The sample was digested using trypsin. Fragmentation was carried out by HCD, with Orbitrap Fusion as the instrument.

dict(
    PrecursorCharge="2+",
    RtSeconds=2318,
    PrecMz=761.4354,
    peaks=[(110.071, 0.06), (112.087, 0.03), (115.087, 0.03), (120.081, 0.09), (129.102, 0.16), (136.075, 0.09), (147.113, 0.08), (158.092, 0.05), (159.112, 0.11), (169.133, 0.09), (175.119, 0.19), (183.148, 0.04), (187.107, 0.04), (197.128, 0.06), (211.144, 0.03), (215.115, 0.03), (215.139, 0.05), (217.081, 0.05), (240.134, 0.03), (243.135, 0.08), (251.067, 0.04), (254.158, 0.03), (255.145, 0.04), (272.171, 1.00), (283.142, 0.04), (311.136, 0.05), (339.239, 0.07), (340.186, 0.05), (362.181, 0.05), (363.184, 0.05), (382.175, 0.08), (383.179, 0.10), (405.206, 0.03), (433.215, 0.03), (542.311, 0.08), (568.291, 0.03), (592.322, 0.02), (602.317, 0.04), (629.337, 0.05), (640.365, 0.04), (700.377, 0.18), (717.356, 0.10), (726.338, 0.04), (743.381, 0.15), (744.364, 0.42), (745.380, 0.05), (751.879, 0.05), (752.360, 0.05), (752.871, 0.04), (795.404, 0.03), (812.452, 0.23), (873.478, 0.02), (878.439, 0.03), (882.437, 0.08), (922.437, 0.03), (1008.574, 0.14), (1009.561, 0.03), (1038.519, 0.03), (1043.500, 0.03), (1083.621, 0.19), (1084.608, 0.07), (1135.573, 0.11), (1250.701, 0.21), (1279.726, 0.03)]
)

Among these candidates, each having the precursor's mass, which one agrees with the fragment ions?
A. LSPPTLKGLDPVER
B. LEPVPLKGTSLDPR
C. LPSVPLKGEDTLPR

B, sequence LEPVPLKGTSLDPR.

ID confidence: 0.99
Fragment assignments: 112.087 is imm R-NH3 | 158.092 is y1-NH3 | 175.119 is y1 | 215.139 is a2 | 243.135 is b2 | 254.158 is y2-H2O | 255.145 is y2-NH3 | 272.171 is y2 | 339.239 is internal PLK | 340.186 is b3 | 542.311 is y10++ | 640.365 is y12++ | 745.380 is y7 | 873.478 is y8 | 1083.621 is y10 | 1250.701 is b12 | 1279.726 is y12